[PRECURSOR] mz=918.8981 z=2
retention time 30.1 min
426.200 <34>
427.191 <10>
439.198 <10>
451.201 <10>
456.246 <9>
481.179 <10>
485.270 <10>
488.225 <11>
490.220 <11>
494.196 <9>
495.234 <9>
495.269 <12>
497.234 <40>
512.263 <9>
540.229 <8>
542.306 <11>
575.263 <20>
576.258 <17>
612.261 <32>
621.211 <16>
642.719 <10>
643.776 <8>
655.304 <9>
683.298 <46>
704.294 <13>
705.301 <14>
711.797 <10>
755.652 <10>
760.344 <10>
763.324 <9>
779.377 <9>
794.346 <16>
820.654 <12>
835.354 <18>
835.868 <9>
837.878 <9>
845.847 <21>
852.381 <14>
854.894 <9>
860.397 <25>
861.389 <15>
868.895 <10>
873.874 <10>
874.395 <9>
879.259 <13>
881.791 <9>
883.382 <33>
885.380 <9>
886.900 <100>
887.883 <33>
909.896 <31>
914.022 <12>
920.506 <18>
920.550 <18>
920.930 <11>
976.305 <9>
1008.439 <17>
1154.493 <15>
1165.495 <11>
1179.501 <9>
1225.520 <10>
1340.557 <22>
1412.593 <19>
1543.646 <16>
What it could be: {"APQEADAFM(+15.99)GVESGHM(+15.99)K": "firm, 99%"}
Modified residues: oxidation on M9 and oxidation on M16 | Formula: C76H117N21O28S2 | Share of listed intensity explained: 48% | Cleavages seen: 11 of 16 | Organism: Homo sapiens
Annotated peaks:
426.20,b(4)+
451.20,internal FM(+15.99)GV
488.23,y(4)+
497.23,b(5)+
575.26,y(5)+
612.26,b(6)+
655.30,a(7)+
683.30,b(7)+
704.29,y(6)+
763.32,b(15)-H2O++
845.85,b(16)++
860.40,y(8)+
883.38,y(16)++
886.90,p-CH4SO++
909.90,p-H2O++
1154.49,y(10)+
1225.52,y(11)+
1340.56,y(12)+
1543.65,b(15)+

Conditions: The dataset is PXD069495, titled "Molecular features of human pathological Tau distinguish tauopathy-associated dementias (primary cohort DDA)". The sample comes from Homo sapiens. Sample details: material: cerebral cortex; clinical group: chronic traumatic encephalopathy; extract: sarkosyl-insoluble fraction. The proteins underwent trypsin digestion. Spectrometer: timsTOF Pro.